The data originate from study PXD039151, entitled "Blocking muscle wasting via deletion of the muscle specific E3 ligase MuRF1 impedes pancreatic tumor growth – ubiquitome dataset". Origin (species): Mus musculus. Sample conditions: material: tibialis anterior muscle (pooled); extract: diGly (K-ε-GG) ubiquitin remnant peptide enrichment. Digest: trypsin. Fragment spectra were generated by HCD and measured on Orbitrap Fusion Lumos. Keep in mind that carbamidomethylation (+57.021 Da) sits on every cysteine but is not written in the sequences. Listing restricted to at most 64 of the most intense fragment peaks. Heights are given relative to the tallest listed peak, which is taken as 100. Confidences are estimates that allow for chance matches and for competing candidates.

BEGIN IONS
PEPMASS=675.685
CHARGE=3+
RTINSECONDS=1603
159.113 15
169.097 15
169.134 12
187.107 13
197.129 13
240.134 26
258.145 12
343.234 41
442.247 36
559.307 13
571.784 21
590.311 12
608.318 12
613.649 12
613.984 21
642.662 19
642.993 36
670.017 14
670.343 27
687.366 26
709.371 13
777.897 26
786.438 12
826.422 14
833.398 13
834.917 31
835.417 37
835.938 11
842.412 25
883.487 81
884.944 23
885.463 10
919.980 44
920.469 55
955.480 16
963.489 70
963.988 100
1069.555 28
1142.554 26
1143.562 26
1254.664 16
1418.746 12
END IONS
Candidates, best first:
#1 VSAVNHYGKGEPVQSEPVK - 0.99
Mods: none; Chemical formula: C89H141N25O29; Matched intensity: 85%; Cleavages seen: 13 of 18; Neutral mass: 2024.033 Da; Residues whose order the peaks leave open: G8-K9, G10-E11, S15-E16, P17-K19
Annotation: {"y3+": 343.23, "y5+": 559.31, "y6+": 687.37, "y7+": 786.44, "y8+": 883.49, "y8++": 442.25, "y10+": 1069.56, "y12+": 1254.66, "y13++": 709.37, "y14++": 777.90, "y15++": 834.92, "y17++": 919.98, "y17+++": 613.65, "y18++": 963.49, "y18+++": 642.66, "b2+": 187.11, "b3+": 258.15, "b6+": 608.32, "b11+": 1142.55, "b11++": 571.78, "y6-NH3+": 670.34, "b2-H2O+": 169.10, "b3-H2O+": 240.13, "b6-H2O+": 590.31, "b16-NH3++": 833.40, "a2+": 159.11, "precursor-NH3+++": 670.02, "internal PV-CO": 169.13, "internal PV": 197.13, "y17+++ M+1": 613.98, "y18+++ M+1": 642.99, "y15++ M+1": 835.42, "y18++ M+1": 963.99, "b11+ M+1": 1143.56}